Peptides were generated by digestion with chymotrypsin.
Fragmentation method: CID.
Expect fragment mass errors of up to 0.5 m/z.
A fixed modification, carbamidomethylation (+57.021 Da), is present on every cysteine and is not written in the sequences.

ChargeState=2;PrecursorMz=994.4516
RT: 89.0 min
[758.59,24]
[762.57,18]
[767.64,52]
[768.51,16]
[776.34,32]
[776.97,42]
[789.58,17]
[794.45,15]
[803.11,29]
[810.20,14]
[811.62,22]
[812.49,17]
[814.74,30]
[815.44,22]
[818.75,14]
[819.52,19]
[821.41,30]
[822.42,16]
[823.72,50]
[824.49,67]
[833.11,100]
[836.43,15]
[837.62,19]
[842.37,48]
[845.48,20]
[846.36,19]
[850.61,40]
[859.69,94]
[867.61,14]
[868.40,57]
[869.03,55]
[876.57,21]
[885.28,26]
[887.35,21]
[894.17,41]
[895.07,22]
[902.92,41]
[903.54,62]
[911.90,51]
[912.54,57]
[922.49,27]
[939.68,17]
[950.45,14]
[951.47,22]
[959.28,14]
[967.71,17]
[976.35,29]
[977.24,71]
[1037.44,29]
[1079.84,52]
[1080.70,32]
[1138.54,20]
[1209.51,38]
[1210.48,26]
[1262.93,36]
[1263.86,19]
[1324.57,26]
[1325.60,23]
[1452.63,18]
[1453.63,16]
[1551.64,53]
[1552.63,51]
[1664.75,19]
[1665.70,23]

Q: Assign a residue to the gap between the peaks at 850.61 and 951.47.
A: The spacing of 100.86 matches threonine (T), whose residue mass is 101.05.

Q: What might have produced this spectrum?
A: MSRETTDTDTADQVIASF (99%)

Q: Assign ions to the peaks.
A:
821.41	b7
822.42	b7 isotope
833.11	b15++
850.61	y8
922.49	b8
951.47	y9
1037.44	b9
1138.54	b10
1209.51	b11
1210.48	b11 isotope
1324.57	b12
1325.60	b12 isotope
1452.63	b13
1453.63	b13 isotope
1551.64	b14
1552.63	b14 isotope
1664.75	b15
1665.70	b15 isotope

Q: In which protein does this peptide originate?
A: Alpha-actinin-4 (ACTN4, O43707), residues 835 to 852.

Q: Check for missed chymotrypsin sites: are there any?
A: No.

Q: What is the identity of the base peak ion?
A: The ion at m/z 833.11 is b15++, corresponding to the first 15 residues (MSRETTDTDTADQVI), charge 2+.